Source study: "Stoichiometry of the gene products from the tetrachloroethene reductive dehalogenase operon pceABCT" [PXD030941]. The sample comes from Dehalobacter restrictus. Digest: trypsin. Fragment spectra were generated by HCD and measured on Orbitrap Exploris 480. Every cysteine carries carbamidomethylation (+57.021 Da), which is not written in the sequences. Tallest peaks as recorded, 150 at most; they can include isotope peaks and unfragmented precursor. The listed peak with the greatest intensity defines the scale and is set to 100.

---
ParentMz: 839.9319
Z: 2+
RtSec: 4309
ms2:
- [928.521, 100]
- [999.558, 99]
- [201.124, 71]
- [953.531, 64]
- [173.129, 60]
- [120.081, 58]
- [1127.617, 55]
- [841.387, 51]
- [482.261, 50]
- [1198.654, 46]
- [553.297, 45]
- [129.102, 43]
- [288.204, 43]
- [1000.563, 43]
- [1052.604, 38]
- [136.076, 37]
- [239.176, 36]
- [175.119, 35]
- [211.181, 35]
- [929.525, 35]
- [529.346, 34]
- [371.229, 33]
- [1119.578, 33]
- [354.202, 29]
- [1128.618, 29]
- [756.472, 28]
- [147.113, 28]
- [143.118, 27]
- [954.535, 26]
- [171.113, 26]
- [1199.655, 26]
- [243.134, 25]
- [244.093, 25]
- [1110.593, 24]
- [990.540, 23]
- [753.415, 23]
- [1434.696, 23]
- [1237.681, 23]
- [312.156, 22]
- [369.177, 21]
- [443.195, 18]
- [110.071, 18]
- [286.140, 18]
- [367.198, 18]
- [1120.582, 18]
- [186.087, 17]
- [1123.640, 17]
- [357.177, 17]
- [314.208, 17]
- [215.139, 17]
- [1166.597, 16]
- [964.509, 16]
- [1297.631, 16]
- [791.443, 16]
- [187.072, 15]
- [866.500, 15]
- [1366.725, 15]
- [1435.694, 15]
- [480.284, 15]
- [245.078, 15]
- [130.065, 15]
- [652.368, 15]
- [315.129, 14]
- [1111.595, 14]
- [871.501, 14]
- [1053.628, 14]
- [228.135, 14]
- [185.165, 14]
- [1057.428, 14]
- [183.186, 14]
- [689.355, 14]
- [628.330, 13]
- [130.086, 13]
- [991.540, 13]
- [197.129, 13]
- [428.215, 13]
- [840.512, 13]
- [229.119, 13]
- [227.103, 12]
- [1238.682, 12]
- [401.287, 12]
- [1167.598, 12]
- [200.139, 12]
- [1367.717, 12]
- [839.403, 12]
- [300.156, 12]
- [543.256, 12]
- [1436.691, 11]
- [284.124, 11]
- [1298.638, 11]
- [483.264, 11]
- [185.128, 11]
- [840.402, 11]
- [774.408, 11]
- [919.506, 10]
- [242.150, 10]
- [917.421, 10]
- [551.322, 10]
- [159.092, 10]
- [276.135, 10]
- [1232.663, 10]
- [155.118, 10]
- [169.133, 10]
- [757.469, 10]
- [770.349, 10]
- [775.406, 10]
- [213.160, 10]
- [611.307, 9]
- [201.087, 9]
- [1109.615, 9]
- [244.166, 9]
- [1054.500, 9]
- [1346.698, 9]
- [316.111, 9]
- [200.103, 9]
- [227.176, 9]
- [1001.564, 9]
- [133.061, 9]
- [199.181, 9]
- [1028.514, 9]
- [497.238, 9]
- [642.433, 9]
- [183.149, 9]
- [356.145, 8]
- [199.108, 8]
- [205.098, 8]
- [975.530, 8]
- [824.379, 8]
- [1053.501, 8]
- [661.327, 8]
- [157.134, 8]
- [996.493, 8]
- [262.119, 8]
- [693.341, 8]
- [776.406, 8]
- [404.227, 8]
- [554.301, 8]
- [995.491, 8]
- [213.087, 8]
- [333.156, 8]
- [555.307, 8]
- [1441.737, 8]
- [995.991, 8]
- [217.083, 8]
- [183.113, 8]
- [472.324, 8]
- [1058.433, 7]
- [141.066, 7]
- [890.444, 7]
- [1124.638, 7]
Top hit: QGFNIEAQGLFADLR (prob. 90%)
Elemental formula: C75H115N21O23
Matched intensity: 12%
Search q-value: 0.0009
Source protein: Phosphoribosylformylglycinamidine synthase (GQ588_13925, A0A857DLQ6)
Precursor neutral mass: 1677.849 Da
Order taken from the database: Q1-G2, G9-D13
Identified fragments: 120.081 [Imm-F]; 175.119 [y1]; 186.087 [b2]; 288.204 [y2]; 333.156 [b3]; 543.256 [b5-NH3]; 774.408 [y7-NH3]; 775.406 [y7-NH3 M+1]; 776.406 [y7-NH3 M+2]; 791.443 [y7]; 919.506 [y8]; 990.540 [y9]; 991.540 [y9 M+1]; 1119.578 [y10]; 1120.582 [y10 M+1]; 1232.663 [y11]; 1346.698 [y12]